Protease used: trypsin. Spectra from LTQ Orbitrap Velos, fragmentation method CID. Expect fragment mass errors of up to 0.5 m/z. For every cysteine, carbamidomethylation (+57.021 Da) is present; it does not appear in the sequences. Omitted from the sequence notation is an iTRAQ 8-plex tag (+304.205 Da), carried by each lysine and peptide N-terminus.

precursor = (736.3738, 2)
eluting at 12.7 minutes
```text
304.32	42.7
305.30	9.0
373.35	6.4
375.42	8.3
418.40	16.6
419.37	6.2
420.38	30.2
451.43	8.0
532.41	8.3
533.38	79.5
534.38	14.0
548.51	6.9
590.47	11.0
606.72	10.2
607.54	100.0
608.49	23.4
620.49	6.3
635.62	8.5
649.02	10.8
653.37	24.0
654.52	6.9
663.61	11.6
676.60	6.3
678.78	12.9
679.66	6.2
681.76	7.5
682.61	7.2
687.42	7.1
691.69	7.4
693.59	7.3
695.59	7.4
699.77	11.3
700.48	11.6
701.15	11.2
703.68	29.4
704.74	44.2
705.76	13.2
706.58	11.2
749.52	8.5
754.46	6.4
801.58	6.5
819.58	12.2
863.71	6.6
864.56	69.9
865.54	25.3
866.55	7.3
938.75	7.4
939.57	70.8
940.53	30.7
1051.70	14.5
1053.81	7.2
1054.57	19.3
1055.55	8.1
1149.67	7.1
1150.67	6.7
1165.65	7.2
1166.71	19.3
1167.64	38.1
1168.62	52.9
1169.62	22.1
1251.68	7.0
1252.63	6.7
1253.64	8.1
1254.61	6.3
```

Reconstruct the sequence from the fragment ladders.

With m/z 736.3738 and charge 2+, the precursor has a neutral mass of 1470.733 Da.

With water plus a proton (19.018) as the starting point, the y ladder from the C-terminus reads:
y2 304.32: +285.30 = a gap, perhaps E + R, or V + W
y? 653.37: +349.05 = a gap, perhaps W + Y
y? 754.46: +101.09 = T
y? 939.57: +185.11 = a gap, perhaps A + N, or G + Q
y? 1054.57: +115.00 = D
Last y -> MH+ (whole peptide): 417.17 = L/I with the terminal +304.21

The b series is read from the N-terminus and starts from a proton (1.007):
b1 418.40: +417.39 = L/I with the terminal +304.21
b2 533.38: +114.98 = D
b3 590.47: +57.09 = G
b5 819.58: +229.11 = a gap, perhaps D + N, or Q + T
b7 1053.81: +234.23 = a gap, perhaps A + Y, or F + S, or H + P, or M(+15.99) + S
b8 1168.62: +114.81 = D
(MH+ - H2O) less the final b ion: 285.11 = a gap, perhaps E + R, or V + W

From b 590.47, y 754.46 and the neutral mass: 127.82 = Q

That gives LDGQT<234.23>D<285.30>; these steps do not settle the rest. L stands for leucine or isoleucine, which have the same mass.

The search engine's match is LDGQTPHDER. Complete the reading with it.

The gap of 234.23 is PH, calculated 234.112.
The gap of 285.30 is ER, calculated 285.144.
The peptide's calculated mass is 1470.737 Da.

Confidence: secure
Assigned peaks: y2+ = 304.32 | y5+ = 653.37 | y6+ = 754.46 | y8+ = 939.57 | y9+ = 1054.57 | b1+ = 418.40 | b2+ = 533.38 | b3+ = 590.47 | b5+ = 819.58 | b7+ = 1053.81 | b8+ = 1168.62 | b4-H2O+ = 700.48 | b5-H2O+ = 801.58 | b2+ M+1 = 534.38 | y5+ M+1 = 654.52 | y8+ M+1 = 940.53 | y9+ M+1 = 1055.55 | b8+ M+1 = 1169.62